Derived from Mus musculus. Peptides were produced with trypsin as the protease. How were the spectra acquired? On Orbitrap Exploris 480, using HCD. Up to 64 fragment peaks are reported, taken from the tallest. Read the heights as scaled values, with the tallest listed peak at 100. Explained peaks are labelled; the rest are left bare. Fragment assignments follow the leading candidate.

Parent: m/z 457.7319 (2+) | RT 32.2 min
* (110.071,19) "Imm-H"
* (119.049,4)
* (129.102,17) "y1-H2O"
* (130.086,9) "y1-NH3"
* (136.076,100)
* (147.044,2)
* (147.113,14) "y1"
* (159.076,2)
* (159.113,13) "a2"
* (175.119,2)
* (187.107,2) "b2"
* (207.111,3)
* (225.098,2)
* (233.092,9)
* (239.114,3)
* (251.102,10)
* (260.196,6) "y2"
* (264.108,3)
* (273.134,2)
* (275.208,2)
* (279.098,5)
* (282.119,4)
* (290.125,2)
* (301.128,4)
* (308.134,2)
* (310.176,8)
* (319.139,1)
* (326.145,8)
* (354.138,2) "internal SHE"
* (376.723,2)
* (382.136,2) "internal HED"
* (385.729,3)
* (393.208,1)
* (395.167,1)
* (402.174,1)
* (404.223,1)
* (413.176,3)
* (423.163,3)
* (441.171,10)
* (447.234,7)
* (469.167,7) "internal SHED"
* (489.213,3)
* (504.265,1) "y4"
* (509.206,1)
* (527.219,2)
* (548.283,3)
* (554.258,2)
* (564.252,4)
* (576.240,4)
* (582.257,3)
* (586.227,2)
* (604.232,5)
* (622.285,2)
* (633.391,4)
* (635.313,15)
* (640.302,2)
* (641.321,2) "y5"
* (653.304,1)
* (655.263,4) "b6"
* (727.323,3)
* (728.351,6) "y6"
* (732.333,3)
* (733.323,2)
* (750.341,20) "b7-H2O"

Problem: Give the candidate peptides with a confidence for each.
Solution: SVSHEDIK
Confidence: 99%
Could also be: none close

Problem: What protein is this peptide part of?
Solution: Tyrosine-protein phosphatase non-receptor type 23 (Ptpn23, Q6PB44), residues 104 to 111.

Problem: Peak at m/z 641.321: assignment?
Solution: m/z 641.321 is labelled y5, which refers to the last 5 residues (HEDIK), charge 1+.